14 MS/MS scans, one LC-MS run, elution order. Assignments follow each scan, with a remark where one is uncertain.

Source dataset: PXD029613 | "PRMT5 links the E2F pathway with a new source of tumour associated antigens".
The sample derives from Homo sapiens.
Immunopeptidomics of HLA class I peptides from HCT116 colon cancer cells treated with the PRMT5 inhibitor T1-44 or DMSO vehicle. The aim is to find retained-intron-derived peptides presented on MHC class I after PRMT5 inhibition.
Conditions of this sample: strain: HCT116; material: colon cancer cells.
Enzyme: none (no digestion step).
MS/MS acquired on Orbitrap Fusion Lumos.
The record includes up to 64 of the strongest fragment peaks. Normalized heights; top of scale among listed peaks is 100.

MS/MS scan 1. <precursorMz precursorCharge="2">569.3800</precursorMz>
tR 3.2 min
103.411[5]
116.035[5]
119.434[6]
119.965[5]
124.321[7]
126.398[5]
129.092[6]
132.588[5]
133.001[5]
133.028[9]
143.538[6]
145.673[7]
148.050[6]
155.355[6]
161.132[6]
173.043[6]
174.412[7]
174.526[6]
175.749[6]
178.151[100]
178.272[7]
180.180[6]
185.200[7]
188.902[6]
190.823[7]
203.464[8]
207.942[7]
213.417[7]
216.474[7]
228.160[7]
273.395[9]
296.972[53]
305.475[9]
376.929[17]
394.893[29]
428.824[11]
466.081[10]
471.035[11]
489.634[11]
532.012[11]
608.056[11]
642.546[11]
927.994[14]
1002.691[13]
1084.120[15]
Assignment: no reliable match

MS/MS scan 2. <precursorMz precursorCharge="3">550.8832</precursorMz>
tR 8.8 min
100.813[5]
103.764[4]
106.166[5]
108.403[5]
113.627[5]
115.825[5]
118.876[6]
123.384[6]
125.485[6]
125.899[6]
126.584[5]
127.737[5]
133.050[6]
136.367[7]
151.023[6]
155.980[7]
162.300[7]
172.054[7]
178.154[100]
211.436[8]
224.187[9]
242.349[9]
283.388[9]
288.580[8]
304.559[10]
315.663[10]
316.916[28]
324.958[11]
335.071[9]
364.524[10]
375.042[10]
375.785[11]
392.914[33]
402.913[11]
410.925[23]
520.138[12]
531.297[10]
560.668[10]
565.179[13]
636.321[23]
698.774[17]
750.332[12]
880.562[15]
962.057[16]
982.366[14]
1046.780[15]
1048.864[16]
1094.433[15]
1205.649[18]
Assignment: no reliable match

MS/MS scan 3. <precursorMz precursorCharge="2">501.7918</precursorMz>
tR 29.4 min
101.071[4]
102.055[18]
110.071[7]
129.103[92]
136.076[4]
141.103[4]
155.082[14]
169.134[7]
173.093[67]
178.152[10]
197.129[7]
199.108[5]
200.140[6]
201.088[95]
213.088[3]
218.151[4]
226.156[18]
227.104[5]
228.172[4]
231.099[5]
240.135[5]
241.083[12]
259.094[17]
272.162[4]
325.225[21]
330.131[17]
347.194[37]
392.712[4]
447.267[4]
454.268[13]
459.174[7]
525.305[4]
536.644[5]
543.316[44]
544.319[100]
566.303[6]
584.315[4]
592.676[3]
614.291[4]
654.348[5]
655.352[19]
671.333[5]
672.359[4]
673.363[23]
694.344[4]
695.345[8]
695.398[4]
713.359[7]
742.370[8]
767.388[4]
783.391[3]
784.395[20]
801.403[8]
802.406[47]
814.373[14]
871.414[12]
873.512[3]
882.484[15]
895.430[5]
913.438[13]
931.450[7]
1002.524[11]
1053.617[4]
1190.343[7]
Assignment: no confident match

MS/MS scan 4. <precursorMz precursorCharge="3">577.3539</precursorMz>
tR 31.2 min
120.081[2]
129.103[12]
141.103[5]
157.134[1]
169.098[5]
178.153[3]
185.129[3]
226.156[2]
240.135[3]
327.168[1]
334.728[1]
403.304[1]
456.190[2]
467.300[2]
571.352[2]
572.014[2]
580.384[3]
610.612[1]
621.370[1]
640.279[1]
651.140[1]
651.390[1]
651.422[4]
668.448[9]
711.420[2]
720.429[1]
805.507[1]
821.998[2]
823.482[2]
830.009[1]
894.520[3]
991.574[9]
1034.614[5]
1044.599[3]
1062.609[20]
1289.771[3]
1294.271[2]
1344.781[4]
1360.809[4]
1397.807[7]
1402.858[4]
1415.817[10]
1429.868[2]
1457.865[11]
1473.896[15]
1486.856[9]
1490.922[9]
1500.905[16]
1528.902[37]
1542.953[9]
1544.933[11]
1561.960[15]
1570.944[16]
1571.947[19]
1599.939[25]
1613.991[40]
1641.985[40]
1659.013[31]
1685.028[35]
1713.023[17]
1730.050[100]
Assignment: APASGKAKLTHPGKAILA-[Amidated]
Estimated probability: 0.99
Explained intensity: 66%
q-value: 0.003
Source protein: Tricarboxylate transport protein, mitochondrial (SLC25A1, P53007)
Order taken from the database: G5-K8, L9-T10, P12-K14
Explained peaks: 668.45 is y7, 334.73 is y7++, 805.51 is y8, 1490.92 is y15, 1561.96 is y16, 1659.01 is y17, 830.01 is y17++, 169.10 is b2, 240.14 is b3, 327.17 is b4, 711.42 is b8, 1062.61 is b11, 1344.78 is b14, 1415.82 is b15, 1528.90 is b16, 1641.99 is b17, 651.42 is y7-NH3, 1473.90 is y15-NH3, 1544.93 is y16-NH3, 1044.60 is b11-H2O, 1397.81 is b15-H2O, 141.10 is a2, 1034.61 is a11, 1500.91 is a16, 1613.99 is a17, 571.35 is p-H2O+++, 1730.05 is p, 467.30 is int PGKAI, 580.38 is int PGKAIL

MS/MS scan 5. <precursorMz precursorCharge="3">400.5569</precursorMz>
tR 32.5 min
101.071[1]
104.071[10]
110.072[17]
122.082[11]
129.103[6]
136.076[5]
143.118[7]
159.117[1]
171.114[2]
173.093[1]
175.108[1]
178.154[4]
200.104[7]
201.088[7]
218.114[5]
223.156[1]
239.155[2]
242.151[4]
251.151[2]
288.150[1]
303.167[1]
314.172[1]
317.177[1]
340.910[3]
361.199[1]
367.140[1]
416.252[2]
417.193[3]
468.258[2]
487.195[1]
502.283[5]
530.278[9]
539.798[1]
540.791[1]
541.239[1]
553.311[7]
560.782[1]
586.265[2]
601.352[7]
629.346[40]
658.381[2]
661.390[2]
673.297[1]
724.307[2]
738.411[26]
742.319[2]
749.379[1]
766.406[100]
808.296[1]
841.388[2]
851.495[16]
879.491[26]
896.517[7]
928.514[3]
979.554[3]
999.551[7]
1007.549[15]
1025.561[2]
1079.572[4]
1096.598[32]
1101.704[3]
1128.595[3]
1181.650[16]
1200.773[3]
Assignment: none found

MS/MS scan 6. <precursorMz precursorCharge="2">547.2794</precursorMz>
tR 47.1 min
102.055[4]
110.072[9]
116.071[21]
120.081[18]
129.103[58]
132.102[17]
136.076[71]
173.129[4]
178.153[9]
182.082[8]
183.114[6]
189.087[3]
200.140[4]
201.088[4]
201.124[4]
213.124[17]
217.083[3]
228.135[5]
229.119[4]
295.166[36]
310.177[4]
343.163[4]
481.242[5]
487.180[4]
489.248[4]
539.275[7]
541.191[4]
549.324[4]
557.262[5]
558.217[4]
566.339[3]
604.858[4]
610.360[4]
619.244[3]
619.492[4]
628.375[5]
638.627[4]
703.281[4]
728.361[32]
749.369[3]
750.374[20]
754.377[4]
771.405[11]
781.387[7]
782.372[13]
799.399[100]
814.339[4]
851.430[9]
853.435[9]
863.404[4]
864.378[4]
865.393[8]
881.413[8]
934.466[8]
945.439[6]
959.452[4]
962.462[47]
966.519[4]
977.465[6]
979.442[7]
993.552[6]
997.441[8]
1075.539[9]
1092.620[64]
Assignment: KIADENGAYL
Estimated probability: 0.85
Competing matches: none of these [0.15]
Explained intensity: 45%
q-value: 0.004
Source protein: Serine hydroxymethyltransferase, cytosolic (SHMT1, P34896)
Order taken from the database: K1-G7
Explained peaks: 132.10 is y1, 295.17 is y2, 728.36 is b7, 799.40 is b8, 962.46 is b9, 781.39 is b8-H2O, 782.37 is b8-NH3, 945.44 is b9-NH3, 771.41 is a8, 934.47 is a9, 102.06 is immonium E, 136.08 is immonium Y

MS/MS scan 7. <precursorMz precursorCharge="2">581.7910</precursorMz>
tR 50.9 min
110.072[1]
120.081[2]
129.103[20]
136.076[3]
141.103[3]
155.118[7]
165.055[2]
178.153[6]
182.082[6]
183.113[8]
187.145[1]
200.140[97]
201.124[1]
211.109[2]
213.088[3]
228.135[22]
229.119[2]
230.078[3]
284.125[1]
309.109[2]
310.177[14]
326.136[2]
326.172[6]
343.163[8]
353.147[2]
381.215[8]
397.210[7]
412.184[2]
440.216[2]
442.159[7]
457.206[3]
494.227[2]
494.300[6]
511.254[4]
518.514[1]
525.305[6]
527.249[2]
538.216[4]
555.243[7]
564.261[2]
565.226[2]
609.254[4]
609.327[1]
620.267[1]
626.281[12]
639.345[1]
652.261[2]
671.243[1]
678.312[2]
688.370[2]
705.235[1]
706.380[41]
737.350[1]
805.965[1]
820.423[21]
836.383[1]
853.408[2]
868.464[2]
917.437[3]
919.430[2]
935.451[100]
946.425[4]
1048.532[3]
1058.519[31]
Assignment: NIDNPDLAKY
Estimated probability: 0.99
Explained intensity: 72%
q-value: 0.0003
Source protein: tRNA wybutosine-synthesizing protein 5 (TYW5, A2RUC4)
Order taken from the database: none
Explained peaks: 182.08 is y1, 310.18 is y2, 381.22 is y3, 494.30 is y4, 609.33 is y5, 706.38 is y6, 820.42 is y7, 935.45 is y8, 1048.53 is y9, 228.14 is b2, 343.16 is b3, 457.21 is b4, 853.41 is b8, 688.37 is y6-H2O, 917.44 is y8-H2O, 211.11 is b2-NH3, 326.14 is b3-NH3, 652.26 is b6-NH3, 836.38 is b8-NH3, 200.14 is a2, 201.12 is int ID-CO, 213.09 is int PD, 229.12 is int ID, 230.08 is int DN, 326.17 is int PDL, 397.21 is int PDLA, 440.22 is int IDNP, 442.16 is int DNPD, 525.31 is int PDLAK, 136.08 is immonium Y

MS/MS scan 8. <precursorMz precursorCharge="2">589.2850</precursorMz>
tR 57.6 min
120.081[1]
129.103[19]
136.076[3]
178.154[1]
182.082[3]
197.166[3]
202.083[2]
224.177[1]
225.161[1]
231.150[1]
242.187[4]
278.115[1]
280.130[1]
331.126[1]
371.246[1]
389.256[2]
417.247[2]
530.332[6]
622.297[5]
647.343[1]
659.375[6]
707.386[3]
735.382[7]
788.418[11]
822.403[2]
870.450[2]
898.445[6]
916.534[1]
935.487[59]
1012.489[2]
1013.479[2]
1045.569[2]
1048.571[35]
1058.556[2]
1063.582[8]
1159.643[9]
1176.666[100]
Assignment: RTSNYIYNF
Estimated probability: 0.80
Competing matches: none of these [0.20]
Explained peaks: 280.13 is y2, 622.30 is b5, 735.38 is b6, 898.45 is b7, 1012.49 is b8, 707.39 is a6, 870.45 is a7, 120.08 is immonium F, 136.08 is immonium Y
Probably mixed in: KLFEEIREI (2+, m/z 588.83): 242.19 is b2, 389.26 is b3, 417.25 is y3, 530.33 is y4, 647.34 is b5, 659.38 is y5, 788.42 is y6, 916.53 is b7, 935.49 is y7, 1045.57 is b8, 1048.57 is y8

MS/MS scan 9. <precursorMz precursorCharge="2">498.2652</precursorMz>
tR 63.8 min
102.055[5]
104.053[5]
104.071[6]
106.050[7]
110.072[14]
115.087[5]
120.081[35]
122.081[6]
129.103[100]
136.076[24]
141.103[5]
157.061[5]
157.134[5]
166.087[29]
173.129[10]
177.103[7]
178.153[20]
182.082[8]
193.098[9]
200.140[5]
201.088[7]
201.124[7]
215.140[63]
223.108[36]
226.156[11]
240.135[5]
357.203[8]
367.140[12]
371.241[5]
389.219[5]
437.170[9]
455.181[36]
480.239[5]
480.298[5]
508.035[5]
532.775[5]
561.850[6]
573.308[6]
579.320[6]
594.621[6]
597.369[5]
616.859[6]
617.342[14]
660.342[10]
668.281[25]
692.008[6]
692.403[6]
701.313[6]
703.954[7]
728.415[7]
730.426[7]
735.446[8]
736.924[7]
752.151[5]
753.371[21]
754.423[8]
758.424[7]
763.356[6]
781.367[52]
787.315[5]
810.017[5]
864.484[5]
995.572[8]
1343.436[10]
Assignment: MEKALSIGF
Estimated probability: 0.95
Explained intensity: 17%
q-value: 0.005
Source protein: CD44 antigen (CD44, P16070)
Order taken from the database: K3-L5
Explained peaks: 166.09 is y1, 223.11 is y2, 735.45 is y7, 864.48 is y8, 573.31 is b5, 660.34 is b6, 102.06 is immonium E, 104.05 is immonium M, 120.08 is immonium F

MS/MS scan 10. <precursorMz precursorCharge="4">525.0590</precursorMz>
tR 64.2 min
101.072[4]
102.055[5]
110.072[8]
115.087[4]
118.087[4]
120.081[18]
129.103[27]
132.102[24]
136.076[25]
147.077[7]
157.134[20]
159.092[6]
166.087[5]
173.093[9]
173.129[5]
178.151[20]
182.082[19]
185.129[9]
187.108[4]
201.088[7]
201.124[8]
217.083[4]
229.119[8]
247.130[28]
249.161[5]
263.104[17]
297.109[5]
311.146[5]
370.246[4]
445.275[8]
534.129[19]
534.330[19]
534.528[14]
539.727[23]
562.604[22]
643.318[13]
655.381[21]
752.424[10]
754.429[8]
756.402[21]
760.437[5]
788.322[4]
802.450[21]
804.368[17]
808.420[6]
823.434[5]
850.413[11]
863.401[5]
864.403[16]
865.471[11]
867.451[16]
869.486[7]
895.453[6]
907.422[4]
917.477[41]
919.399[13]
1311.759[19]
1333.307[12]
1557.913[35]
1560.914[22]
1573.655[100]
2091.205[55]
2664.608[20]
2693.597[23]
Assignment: unknown

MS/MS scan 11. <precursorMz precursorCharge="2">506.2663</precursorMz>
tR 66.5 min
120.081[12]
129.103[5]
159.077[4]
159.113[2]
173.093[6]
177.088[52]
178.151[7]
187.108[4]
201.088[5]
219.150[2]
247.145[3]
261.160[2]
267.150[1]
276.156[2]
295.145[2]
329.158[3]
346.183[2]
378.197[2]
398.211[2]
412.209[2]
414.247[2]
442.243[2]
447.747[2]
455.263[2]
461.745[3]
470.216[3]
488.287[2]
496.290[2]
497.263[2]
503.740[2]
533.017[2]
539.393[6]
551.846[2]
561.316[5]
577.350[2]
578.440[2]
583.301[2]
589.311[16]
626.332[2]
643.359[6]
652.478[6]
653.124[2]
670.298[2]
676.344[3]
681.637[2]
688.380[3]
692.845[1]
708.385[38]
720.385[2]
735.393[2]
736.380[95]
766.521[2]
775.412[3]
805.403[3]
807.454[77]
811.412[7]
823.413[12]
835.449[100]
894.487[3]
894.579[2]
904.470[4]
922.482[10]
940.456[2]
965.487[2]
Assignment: GDRIFFVSA
Estimated probability: 0.95
Explained intensity: 79%
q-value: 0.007
Source protein: Mitofusin-2 (MFN2, O95140)
Order taken from the database: G1-R3
Explained peaks: 177.09 is y2, 276.16 is y3, 329.16 is b3, 442.24 is b4, 589.31 is b5, 736.38 is b6, 835.45 is b7, 922.48 is b8, 461.75 is b8++, 159.08 is y2-H2O, 904.47 is b8-H2O, 414.25 is a4, 561.32 is a5, 708.39 is a6, 807.45 is a7, 894.49 is a8, 497.26 is p-H2O++, 159.11 is int VS-CO, 187.11 is int VS, 219.15 is int FV-CO, 247.15 is int FV, 261.16 is int IF, 267.15 is int FF-CO, 295.15 is int FF, 120.08 is immonium F

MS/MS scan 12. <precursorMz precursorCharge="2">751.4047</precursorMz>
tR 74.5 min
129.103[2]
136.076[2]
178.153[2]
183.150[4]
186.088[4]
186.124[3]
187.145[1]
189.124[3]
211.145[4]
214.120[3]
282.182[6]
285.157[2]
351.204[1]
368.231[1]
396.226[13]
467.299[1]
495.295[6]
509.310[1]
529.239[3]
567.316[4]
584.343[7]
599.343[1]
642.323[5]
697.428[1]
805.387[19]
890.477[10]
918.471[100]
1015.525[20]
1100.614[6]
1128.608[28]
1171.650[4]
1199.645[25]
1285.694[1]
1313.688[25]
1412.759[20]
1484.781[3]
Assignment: REQDIYLPIANVA
Estimated probability: 0.99
Explained intensity: 96%
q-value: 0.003
Source protein: Nuclear transcription factor Y subunit beta (NFYB, P25208)
Order taken from the database: R1-D4
Explained peaks: 189.12 is y2, 584.34 is y6, 697.43 is y7, 529.24 is b4, 642.32 is b5, 805.39 is b6, 918.47 is b7, 1015.53 is b8, 1128.61 is b9, 1199.65 is b10, 1313.69 is b11, 1412.76 is b12, 285.16 is y3-H2O, 567.32 is y6-NH3, 890.48 is a7, 1100.61 is a9, 1171.65 is a10, 1285.69 is a11, 183.15 is int LP-CO, 186.09 is int AN, 186.12 is int NV-CO, 211.15 is int LP, 214.12 is int NV, 282.18 is int PIA, 396.23 is int PIAN, 495.30 is int PIANV, 136.08 is immonium Y

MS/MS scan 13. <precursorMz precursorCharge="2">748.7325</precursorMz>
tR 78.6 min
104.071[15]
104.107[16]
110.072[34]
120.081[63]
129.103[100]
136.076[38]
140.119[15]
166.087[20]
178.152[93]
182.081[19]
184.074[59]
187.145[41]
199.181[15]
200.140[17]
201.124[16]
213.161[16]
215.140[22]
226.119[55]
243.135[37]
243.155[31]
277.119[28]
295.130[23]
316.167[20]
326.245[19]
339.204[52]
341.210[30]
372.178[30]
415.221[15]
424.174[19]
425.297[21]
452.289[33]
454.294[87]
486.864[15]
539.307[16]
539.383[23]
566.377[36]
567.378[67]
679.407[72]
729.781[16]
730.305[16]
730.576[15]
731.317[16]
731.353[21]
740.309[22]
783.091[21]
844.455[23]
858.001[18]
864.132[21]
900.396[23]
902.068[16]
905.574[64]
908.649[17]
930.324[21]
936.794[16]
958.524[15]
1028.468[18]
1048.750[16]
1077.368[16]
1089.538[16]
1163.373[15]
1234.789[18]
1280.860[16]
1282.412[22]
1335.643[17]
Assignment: unknown

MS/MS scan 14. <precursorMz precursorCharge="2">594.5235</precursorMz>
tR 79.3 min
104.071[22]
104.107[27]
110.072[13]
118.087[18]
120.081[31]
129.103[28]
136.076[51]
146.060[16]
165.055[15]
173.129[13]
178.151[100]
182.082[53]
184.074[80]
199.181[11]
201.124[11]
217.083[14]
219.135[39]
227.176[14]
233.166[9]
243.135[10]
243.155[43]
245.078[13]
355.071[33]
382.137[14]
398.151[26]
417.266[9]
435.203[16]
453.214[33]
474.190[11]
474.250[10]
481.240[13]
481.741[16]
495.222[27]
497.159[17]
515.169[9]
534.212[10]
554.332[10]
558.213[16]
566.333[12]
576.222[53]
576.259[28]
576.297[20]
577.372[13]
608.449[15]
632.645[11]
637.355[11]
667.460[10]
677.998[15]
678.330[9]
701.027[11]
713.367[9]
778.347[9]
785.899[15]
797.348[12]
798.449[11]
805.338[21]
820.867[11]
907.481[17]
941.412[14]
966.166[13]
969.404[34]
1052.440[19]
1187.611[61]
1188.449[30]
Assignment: no confident match